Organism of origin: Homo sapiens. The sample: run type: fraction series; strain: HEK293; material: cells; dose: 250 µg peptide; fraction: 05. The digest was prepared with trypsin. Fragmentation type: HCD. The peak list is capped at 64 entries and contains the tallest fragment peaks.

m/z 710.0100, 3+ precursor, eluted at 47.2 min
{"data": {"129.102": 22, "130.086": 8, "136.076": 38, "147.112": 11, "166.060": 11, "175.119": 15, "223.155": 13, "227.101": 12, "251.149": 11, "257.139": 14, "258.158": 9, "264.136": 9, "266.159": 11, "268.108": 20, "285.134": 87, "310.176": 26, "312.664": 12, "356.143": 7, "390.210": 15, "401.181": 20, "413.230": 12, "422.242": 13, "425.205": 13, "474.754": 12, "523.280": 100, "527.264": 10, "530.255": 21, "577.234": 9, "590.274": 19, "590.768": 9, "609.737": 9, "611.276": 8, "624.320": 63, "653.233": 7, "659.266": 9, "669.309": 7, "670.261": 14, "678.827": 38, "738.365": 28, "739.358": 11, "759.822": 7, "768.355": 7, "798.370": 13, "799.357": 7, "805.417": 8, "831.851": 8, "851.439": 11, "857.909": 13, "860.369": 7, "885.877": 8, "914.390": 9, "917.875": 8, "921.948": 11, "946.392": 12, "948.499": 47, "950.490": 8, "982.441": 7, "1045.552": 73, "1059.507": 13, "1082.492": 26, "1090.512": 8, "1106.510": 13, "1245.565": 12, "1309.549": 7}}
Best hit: FHKPEEANEPPLNPHGSAR isolated at M+1 90%
Matched intensity: 56%
Species: Homo sapiens
Identified fragments:
175.119  y1+
227.101  internal-PE
257.139  a2+
264.136  y5++
266.159  internal-HK
285.134  b2+
312.664  y6++
356.143  internal-PEE
390.210  y4+
413.230  b3+
422.242  internal-PPLN
474.754  y9++
523.280  y10++
527.264  y5+
590.274  b10++
624.320  y6+
738.365  y7+
768.355  b6+
851.439  y8+
857.909  y16++
921.948  y17++
948.499  y9+
1045.552  y10+
1082.492  b9+